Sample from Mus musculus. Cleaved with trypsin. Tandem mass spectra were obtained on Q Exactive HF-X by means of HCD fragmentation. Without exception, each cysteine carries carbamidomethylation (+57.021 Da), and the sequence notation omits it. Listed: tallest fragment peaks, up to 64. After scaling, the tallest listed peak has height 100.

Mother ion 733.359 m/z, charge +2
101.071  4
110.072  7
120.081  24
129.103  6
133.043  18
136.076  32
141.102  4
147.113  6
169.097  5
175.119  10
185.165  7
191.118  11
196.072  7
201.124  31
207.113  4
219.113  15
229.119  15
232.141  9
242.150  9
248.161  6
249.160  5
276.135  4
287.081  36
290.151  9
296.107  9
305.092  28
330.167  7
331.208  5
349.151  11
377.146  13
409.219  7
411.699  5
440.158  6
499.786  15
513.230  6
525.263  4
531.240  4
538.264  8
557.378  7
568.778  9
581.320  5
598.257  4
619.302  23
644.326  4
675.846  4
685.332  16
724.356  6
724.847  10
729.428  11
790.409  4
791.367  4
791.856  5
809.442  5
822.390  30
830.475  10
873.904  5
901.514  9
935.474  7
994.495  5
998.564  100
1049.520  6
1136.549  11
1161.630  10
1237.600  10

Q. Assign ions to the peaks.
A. imm. H at 110.072 | imm. F at 120.081 | imm. Y at 136.076 | y1 at 175.119 | a2 at 201.124 | b2 at 229.119 | b3 at 330.167 | y3 at 409.219 | y6^2 at 411.699 | b5-H2O at 513.230 | y8^2 at 525.263 | b5 at 531.240 | y4 at 538.264 | y9^2 at 568.778 | y10^2 at 619.302 | b6 at 644.326 | y11^2 at 675.846 | y5 at 685.332 | precursor-H2O^2 at 724.356 | precursor-NH3^2 at 724.847 | y6 at 822.390 | y7 at 935.474 | y8 at 1049.520 | y9 at 1136.549 | y10 at 1237.600

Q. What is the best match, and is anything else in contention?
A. DITSNIHFEAYR (confidence 0.99)

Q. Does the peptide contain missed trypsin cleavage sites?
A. There are none.

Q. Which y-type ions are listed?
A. y1, y3, y4, y5, y6, y7, y8, y9, y10 and y11.

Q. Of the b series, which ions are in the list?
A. b2, b3, b5 and b6.